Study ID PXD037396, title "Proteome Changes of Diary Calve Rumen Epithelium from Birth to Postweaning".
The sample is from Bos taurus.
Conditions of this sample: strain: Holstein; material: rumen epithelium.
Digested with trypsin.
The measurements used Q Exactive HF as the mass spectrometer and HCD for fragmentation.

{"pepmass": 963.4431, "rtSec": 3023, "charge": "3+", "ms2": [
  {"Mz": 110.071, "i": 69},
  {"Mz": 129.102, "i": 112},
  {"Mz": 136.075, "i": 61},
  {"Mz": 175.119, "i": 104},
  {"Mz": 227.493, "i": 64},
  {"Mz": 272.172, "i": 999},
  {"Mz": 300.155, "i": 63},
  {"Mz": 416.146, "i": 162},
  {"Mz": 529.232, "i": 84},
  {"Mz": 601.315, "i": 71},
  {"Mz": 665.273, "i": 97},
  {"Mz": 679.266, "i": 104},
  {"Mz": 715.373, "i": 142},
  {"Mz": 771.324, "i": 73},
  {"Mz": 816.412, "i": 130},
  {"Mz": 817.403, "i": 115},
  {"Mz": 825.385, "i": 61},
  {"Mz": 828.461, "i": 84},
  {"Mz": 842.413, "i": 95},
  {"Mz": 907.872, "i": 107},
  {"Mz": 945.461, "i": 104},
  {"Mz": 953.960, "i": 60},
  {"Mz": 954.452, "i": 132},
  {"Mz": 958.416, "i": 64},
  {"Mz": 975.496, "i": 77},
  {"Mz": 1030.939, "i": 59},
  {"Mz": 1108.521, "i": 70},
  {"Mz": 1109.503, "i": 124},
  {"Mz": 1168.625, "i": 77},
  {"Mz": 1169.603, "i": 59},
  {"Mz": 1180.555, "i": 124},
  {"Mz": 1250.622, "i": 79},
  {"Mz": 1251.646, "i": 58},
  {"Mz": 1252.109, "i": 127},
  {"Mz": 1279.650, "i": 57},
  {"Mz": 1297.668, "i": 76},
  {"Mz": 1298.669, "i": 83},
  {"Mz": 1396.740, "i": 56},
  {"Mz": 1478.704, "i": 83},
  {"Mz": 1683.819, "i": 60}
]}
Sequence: C(+39.99)DLSYLHTSHC(+57.02)LASGEVM(+15.99)ISALGDPR
Reliability: 35%
Also possible: anything else (65%)
Neutral mass: 2887.307 Da
Peaks accounted for:
175.12: y1
272.17: y2
715.37: y7
828.46: y8
975.50: y9
679.27: b11(2+)
771.32: b13(2+)
907.87: b16(2+)
1030.94: b18(2+)
110.07: imm(H)
136.08: imm(Y)